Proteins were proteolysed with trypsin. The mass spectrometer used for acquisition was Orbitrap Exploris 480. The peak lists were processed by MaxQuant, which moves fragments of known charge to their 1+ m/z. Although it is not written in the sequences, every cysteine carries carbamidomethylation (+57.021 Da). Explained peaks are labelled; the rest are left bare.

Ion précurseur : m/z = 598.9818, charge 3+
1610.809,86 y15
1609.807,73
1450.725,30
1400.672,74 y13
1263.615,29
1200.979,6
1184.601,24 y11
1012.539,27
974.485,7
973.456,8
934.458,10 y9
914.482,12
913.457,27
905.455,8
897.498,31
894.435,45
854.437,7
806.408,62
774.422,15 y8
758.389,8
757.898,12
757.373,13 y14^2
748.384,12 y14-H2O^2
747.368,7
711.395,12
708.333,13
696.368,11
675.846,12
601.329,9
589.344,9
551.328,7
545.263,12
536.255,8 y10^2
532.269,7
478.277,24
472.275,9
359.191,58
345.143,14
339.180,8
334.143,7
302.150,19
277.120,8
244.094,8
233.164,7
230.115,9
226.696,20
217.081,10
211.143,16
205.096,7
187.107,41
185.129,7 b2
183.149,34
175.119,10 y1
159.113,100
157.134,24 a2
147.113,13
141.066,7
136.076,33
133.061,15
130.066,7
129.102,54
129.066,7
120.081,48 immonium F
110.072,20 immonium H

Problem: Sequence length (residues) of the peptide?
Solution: 17 amino acid residues.

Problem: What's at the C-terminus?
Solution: Residue: arginine (R).

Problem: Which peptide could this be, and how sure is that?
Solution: {"ALPITDLHCGFGGPLAR": 0.99}